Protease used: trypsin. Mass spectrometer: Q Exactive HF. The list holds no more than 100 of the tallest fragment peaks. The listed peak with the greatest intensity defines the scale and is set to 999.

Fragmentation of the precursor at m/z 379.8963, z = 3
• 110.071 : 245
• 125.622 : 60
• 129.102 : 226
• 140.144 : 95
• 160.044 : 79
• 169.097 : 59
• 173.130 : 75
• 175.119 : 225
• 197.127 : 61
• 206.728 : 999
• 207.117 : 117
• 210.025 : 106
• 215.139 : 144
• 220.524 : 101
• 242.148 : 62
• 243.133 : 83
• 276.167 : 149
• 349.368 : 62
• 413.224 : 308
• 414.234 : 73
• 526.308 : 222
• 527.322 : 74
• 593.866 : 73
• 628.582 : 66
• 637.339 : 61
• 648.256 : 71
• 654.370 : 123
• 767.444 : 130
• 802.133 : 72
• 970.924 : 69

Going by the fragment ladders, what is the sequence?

The neutral mass calculated from the precursor m/z 379.8963 and charge 3+ is 1136.667 Da.

y ions: C-terminus first, starting mass water plus a proton (19.018):
y1 175.119: +156.101 = R
y2 276.167: +101.048 = T
y3 413.224: +137.057 = H
y4 526.308: +113.084 = L/I
y5 654.370: +128.062 = Q
y6 767.444: +113.074 = L/I
Remainder from the last y ion to MH+: 370.23 = residues left unassigned

Sequence with mass gaps: [370.23]LQLHTR. Read L as L or I.

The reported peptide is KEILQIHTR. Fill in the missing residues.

370.23 = KEI (calculated 370.222)
Its calculated mass is 1136.667 Da, and the precursor gives 1136.667.

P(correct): 99%
Assignments:
110.071  immonium H
175.119  y1
207.117  y3^2
276.167  y2
413.224  y3
526.308  y4
637.339  y5-NH3
654.370  y5
767.444  y6